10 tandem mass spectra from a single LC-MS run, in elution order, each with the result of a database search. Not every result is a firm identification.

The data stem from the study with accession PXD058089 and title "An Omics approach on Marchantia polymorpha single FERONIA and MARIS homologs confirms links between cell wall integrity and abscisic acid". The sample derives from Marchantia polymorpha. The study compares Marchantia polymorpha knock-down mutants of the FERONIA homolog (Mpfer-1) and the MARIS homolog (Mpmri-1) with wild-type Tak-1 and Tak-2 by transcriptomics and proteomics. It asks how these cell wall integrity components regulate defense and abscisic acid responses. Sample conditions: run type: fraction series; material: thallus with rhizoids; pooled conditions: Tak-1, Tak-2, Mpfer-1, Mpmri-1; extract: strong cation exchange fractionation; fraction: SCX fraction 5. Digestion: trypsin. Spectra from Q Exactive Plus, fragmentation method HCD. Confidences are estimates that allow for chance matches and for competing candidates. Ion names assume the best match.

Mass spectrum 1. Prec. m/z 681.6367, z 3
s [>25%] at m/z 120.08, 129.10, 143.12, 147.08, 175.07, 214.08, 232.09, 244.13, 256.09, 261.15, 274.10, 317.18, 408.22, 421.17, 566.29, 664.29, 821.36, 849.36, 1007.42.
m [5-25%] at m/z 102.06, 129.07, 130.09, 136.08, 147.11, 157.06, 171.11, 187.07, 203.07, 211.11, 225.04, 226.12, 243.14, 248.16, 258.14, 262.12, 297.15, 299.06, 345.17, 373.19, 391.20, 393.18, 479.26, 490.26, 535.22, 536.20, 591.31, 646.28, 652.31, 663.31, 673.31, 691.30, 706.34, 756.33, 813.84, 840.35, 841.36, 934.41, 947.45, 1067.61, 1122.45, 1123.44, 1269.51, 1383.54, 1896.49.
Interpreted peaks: 102.06 (E immonium) | 120.08 (F immonium) | 129.10 (y1-H2O) | 130.09 (y1-NH3) | 147.08 (a2) | 147.11 (y1) | 157.06 (b2-H2O) | 175.07 (b2) | 214.08 (b3-H2O) | 232.09 (b3) | 248.16 (y2) | 258.14 (int. SGI) | 317.18 (a4) | 345.17 (b4) | 490.26 (y4) | 591.31 (y5) | 706.34 (y6) | 756.33 (y13 2+) | 813.84 (y14 2+) | 821.36 (y7) | 840.35 (y15-H2O 2+) | 849.36 (y15 2+) | 934.41 (y17 2+) | 1007.42 (y9) | 1122.45 (y10) | 1269.51 (y11) | 1383.54 (y12)
Sequence: SSGIADKNFDGEDDTNQTK isolated at M+1
Match confidence: 0.99
Order taken from the database: G11-E12, N16-Q17

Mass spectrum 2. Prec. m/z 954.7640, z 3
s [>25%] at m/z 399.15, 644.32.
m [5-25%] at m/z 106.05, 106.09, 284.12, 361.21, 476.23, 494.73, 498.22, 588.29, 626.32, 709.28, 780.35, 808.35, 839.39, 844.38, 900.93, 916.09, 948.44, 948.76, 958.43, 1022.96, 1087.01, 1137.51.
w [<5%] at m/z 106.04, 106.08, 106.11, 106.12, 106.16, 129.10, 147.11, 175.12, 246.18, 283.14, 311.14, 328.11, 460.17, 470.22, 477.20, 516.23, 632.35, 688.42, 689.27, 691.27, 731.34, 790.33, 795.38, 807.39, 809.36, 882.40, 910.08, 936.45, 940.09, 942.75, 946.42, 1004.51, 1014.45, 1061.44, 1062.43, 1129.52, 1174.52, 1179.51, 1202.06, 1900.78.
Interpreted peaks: 175.12 (y1) | 328.11 (b3-H2O) | 460.17 (b4) | 494.73 (y9 2+) | 588.29 (y6) | 689.27 (b6) | 731.34 (y14 2+) | 839.39 (y23 3+) | 844.38 (y16 2+) | 882.40 (y24 3+) | 900.93 (y17 2+) | 916.09 (y25 3+) | 946.42 (b8) | 948.44 (p-H2O 3+) | 948.76 (p-NH3 3+) | 958.43 (y18 2+) | 1014.45 (y19-NH3 2+) | 1022.96 (y19 2+) | 1061.44 (b9) | 1087.01 (y20 2+) | 1137.51 (b20 2+) | 1174.52 (b10)
Sequence: DTENQTKEDLPETASVDREDGQGNGR isolated at M+1
Match confidence: 0.90
Order taken from the database: Q5-T6, P11-E12, T13-D17, R18-D20, G21-G25

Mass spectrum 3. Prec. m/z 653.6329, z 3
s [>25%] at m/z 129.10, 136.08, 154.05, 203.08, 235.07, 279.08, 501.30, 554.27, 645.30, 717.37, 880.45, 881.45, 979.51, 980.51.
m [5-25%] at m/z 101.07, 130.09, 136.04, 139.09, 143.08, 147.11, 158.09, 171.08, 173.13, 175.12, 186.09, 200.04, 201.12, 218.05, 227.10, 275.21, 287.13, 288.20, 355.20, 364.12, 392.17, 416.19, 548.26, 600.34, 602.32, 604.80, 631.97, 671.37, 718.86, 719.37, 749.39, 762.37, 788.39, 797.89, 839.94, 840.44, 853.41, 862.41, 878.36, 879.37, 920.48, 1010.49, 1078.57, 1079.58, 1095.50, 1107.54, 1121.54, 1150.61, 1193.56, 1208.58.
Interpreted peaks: 101.07 (Q immonium) | 129.10 (y1-H2O) | 130.09 (y1-NH3) | 147.11 (y1) | 171.08 (b2-CH4SO) | 235.07 (b2) | 364.12 (b3) | 548.26 (y10 2+) | 600.34 (y5) | 604.80 (y11 2+) | 671.37 (y6) | 762.37 (y14 2+) | 797.89 (y15 2+) | 853.41 (y16-H2O 2+) | 862.41 (y16 2+) | 1095.50 (y10)
Sequence: SM(+15.99)EASDILGDDHAPEQVK isolated at M+1
Match confidence: 0.99
Order taken from the database: S1-M2, S5-I7, G9-H12, P14-V17

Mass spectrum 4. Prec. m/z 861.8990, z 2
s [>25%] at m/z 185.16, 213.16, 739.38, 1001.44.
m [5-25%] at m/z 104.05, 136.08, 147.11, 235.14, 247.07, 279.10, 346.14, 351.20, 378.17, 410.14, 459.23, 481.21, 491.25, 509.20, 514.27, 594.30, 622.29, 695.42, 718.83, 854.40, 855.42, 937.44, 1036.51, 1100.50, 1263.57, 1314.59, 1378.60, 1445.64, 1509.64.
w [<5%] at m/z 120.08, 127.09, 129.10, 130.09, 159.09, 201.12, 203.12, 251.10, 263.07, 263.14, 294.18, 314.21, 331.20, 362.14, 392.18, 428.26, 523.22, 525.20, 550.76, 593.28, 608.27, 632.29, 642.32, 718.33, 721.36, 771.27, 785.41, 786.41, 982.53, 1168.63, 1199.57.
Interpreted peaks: 104.05 (M immonium) | 120.08 (F immonium) | 129.10 (y1-H2O) | 130.09 (y1-NH3) | 136.08 (Y immonium) | 147.11 (y1) | 185.16 (a2) | 213.16 (b2) | 235.14 (int. YV-CO) | 247.07 (int. MD) | 251.10 (int. DY-CO) | 263.07 (int. M(+15.99)D) | 263.14 (int. YV) | 279.10 (int. DY) | 294.18 (y2) | 346.14 (int. VMD) | 351.20 (y3) | 362.14 (int. VM(+15.99)D) | 378.17 (int. DYV) | 410.14 (int. MDY) | 459.23 (b4) | 509.20 (int. VMDY) | 514.27 (y4) | 525.20 (int. DYVM(+15.99)) | 550.76 (y10 2+) | 594.30 (a5) | 622.29 (b5) | 632.29 (y11 2+) | 642.32 (y6) | 721.36 (b6) | 739.38 (y7) | 854.40 (y8) | 937.44 (y9-CH4SO) | 1001.44 (y9) | 1036.51 (y10-CH4SO) | 1100.50 (y10) | 1199.57 (y11-CH4SO) | 1263.57 (y11) | 1314.59 (y12-CH4SO) | 1378.60 (y12) | 1445.64 (y13-CH4SO) | 1509.64 (y13)
Sequence: IVMDYVM(+15.99)DPGAYGFK isolated at M+1
Match confidence: 0.99
Protein match: Uncharacterized protein (MARPO_0108s0018, A0A2R6WCU2) | Order taken from the database: I1-V2, G10-A11

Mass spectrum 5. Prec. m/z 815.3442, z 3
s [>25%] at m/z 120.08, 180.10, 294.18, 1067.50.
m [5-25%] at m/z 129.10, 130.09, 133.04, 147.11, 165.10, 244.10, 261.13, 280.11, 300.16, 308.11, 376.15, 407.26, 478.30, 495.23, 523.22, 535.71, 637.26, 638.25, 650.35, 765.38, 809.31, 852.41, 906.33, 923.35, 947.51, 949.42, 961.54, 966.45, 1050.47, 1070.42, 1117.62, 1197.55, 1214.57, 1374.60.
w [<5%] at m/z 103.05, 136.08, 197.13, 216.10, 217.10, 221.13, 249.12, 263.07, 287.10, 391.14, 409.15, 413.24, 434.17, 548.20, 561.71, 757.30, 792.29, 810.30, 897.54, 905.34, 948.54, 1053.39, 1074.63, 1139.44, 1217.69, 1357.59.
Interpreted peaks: 120.08 (F immonium) | 129.10 (y1-H2O) | 130.09 (y1-NH3) | 133.04 (C(cam) immonium) | 147.11 (y1) | 197.13 (b2-CH4SO) | 216.10 (int. TN) | 221.13 (int. FT-CO) | 249.12 (int. FT) | 261.13 (b2) | 263.07 (int. M(+15.99)D) | 280.11 (int. FC(+57.02)-CO) | 287.10 (int. NN(+0.98)G) | 294.18 (y2) | 300.16 (int. DAI) | 308.11 (int. FC(+57.02)) | 376.15 (b3) | 391.14 (int. C(+57.02)FT-H2O) | 407.26 (y3) | 409.15 (int. C(+57.02)FT) | 434.17 (int. FNN(+0.98)G) | 478.30 (y4) | 495.23 (a4) | 523.22 (b4) | 637.26 (b5) | 650.35 (y6) | 765.38 (y7) | 792.29 (b7-NH3) | 809.31 (b7) | 852.41 (y8) | 905.34 (b8-H2O) | 906.33 (b8-NH3) | 923.35 (b8) | 949.42 (y9-NH3) | 966.45 (y9) | 1050.47 (y10-NH3) | 1053.39 (b9-NH3) | 1067.50 (y10) | 1070.42 (b9) | 1214.57 (y11) | 1374.60 (y12)
Sequence: LM(+15.99)DFNN(+0.98)GNFC(+57.02)FTNSDGDAIFK
Match confidence: 0.75
Alternatives: LM(+15.99)DFN(+0.98)NGNFC(+57.02)FTNSDGDAIFK 0.15
The peaks do not settle the modification site.

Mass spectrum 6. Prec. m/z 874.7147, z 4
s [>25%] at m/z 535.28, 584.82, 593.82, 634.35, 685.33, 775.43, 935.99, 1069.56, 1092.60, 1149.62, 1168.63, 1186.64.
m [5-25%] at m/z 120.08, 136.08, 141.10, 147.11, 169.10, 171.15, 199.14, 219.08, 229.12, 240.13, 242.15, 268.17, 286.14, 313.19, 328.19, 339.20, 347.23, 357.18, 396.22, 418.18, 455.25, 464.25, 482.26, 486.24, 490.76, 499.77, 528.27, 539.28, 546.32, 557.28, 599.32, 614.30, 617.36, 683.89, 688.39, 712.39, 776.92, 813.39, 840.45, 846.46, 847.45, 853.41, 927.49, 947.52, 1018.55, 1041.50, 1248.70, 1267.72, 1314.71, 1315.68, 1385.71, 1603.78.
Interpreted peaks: 141.10 (int. AP-CO) | 147.11 (y1) | 169.10 (int. AP) | 171.15 (int. VV-CO) | 199.14 (int. VV) | 219.08 (int. AM(+15.99)) | 229.12 (int. VE) | 240.13 (int. APA) | 242.15 (b2) | 268.17 (int. PAV) | 286.14 (int. VEG) | 313.19 (b3) | 328.19 (int. VVE) | 339.20 (int. APAV) | 347.23 (y3) | 357.18 (int. VEGA) | 486.24 (int. PAVAM(+15.99)) | 528.27 (b5) | 546.32 (y5) | 584.82 (y13-H2O 2+) | 593.82 (y13 2+) | 617.36 (y6) | 688.39 (y7) | 712.39 (b7) | 775.43 (y8) | 840.45 (b8) | 846.46 (y9) | 927.49 (b9) | 935.99 (y21 2+) | 947.52 (y10) | 1018.55 (y11) | 1069.56 (b11) | 1168.63 (b12) | 1186.64 (y13) | 1314.71 (y15)
Sequence: LQAQSALQSAAVVVEGAPAVAM(+15.99)AGAPAATASAAAQSIK isolated at M+2
Match confidence: 0.95
Order taken from the database: L1-Q2, Q4-S5, A6-L7, V13-A17, P18-A23, G24-A25, P26-A27, A34-Q35, S36-I37

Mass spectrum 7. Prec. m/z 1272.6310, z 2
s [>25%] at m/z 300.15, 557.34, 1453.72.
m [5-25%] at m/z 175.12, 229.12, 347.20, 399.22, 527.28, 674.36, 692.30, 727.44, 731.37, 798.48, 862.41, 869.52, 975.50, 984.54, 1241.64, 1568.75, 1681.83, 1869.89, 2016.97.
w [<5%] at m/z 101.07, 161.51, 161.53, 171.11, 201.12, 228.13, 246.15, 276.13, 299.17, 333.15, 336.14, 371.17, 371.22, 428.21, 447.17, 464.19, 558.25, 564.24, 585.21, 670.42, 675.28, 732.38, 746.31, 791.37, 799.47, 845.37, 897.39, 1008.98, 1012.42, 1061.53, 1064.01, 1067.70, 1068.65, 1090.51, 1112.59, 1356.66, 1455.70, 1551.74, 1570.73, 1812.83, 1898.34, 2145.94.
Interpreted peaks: 101.07 (Q immonium) | 171.11 (int. AV) | 175.12 (y1) | 201.12 (a2) | 228.13 (int. VQ) | 229.12 (b2) | 246.15 (y2) | 276.13 (int. QF) | 299.17 (int. AVQ) | 300.15 (b3) | 333.15 (int. QFG) | 336.14 (int. FGM) | 347.20 (y3) | 371.22 (a4) | 399.22 (b4) | 464.19 (int. QFGM) | 527.28 (b5) | 557.34 (y5) | 585.21 (int. PDEQD) | 670.42 (y6) | 727.44 (y7) | 731.37 (b7) | 798.48 (y8) | 845.37 (b8-NH3) | 862.41 (b8) | 869.52 (y9) | 975.50 (b9) | 984.54 (y10) | 1008.98 (y19 2+) | 1064.01 (y20-H2O 2+) | 1090.51 (b10) | 1112.59 (y11) | 1241.64 (y12) | 1356.66 (y13) | 1453.72 (y14) | 1551.74 (y15-NH3) | 1568.75 (y15) | 1681.83 (y16) | 1869.89 (y18) | 2016.97 (y19)
Sequence: DLAVQFGMLDPDEQDAAGIPLTAR isolated at M+1
Match confidence: 0.99
Protein match: Peroxiredoxin (AXG93_903s1190, A0A176VZA8) | Order taken from the database: D1-L2, P20-L21

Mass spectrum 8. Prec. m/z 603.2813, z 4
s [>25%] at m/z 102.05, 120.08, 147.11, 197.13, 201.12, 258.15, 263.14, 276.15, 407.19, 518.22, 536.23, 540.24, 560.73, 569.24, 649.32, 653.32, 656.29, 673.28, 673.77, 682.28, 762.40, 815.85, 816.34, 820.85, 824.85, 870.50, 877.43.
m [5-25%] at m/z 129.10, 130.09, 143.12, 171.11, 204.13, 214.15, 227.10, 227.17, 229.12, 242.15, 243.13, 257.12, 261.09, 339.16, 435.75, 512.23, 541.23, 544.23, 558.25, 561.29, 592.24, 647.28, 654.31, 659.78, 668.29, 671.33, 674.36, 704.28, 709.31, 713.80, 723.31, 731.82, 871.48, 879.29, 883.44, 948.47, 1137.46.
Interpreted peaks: no ion series assigned
Sequence: unassigned

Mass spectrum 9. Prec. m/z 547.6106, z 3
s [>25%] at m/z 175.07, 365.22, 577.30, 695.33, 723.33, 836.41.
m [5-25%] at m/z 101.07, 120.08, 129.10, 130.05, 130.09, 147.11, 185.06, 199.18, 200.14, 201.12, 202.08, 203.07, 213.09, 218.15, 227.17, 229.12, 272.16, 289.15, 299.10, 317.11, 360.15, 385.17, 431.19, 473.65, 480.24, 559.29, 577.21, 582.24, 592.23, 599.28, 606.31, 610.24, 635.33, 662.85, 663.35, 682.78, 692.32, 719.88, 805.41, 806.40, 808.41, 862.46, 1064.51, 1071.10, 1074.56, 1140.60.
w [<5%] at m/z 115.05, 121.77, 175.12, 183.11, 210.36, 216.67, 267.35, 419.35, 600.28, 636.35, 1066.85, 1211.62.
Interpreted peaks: no ion series assigned
Sequence: unknown

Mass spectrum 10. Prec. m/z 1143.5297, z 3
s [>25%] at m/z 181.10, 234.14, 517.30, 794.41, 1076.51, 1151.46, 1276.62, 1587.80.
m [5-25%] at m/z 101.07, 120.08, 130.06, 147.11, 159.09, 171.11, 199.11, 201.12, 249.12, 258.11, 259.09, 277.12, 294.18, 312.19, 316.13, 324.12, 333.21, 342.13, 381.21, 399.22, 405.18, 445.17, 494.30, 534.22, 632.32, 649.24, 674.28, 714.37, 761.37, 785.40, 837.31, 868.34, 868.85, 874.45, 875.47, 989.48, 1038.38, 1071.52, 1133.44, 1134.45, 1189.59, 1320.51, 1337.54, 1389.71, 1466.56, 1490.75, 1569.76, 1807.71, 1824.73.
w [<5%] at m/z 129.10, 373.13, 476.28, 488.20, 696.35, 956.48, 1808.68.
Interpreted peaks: 101.07 (Q immonium) | 120.08 (F immonium) | 129.10 (y1-H2O) | 147.11 (y1) | 159.09 (W immonium) | 171.11 (int. PT-CO) | 181.10 (int. PT-H2O) | 199.11 (int. PT) | 201.12 (int. IS) | 234.14 (y2) | 249.12 (a2) | 258.11 (int. EQ) | 259.09 (int. EE) | 277.12 (b2) | 294.18 (int. PTI-H2O) | 312.19 (int. PTI) | 324.12 (int. EDP-H2O) | 333.21 (y3) | 342.13 (int. EDP) | 373.13 (int. QED) | 399.22 (int. PTIS) | 405.18 (b3) | 517.30 (y5) | 534.22 (b4) | 632.32 (y6) | 649.24 (b5) | 761.37 (y7) | 785.40 (y15-H2O 2+) | 794.41 (y15 2+) | 837.31 (b7) | 874.45 (y8) | 989.48 (y9) | 1038.38 (b9) | 1076.51 (y10) | 1133.44 (b10-H2O) | 1134.45 (b10-NH3) | 1151.46 (b10) | 1189.59 (y11) | 1276.62 (y12) | 1389.71 (y13) | 1490.75 (y14) | 1587.80 (y15)
Sequence: FEQEDGMSNLW(+15.99)EETGAPTISLSDLEDPSVSK isolated at M+1
Match confidence: 0.90
Protein match: UspA domain-containing protein (AXG93_3817s1360, A0A176W1T9) | Order taken from the database: F1-E2, G6-M7, S8-N9, W11-A16, P27-S28